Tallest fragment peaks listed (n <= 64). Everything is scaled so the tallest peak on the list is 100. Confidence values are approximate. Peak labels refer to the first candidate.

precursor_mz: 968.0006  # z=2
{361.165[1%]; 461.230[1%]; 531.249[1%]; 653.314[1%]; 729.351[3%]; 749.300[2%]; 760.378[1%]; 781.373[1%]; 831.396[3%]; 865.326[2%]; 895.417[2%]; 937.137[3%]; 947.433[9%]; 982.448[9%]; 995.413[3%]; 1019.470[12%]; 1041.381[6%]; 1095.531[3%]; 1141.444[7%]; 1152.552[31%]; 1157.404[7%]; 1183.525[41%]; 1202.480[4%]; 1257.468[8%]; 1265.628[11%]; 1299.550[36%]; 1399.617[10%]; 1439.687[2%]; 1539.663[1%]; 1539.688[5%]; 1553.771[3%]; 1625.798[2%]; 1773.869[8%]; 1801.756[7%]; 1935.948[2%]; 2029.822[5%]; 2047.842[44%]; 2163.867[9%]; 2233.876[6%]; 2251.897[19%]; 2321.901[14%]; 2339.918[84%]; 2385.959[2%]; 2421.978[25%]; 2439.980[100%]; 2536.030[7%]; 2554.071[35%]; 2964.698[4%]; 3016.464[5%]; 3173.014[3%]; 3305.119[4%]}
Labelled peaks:
| m/z | ion |
|---|---|
| 1152.55 | y10 |
| 1265.63 | y11 |
| 982.45 | y8 |
| 1095.53 | y9 |
| 895.42 | y7 |
| 653.31 | b6-NH3 |
| 781.37 | y6 |
Putative peptide: LEIANEIGLSNYENIDK - 90%
Precursor mass error: +12.1 ppm; Protein match: Small, acid-soluble spore protein beta (sspB, Q17ZZ3); Measured neutral mass: 1933.987 Da; Order taken from the database: L1-E6, Y12-K17

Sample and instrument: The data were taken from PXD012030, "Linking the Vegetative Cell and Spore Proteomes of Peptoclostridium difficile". The origin of the sample is Clostridioides difficile 630. Conditions of this sample: strain: 630; method: 15N metabolic labelling; ZIC-HILIC fractionation; nanoLC FT-ICR MS/MS. The enzyme used for digestion was trypsin.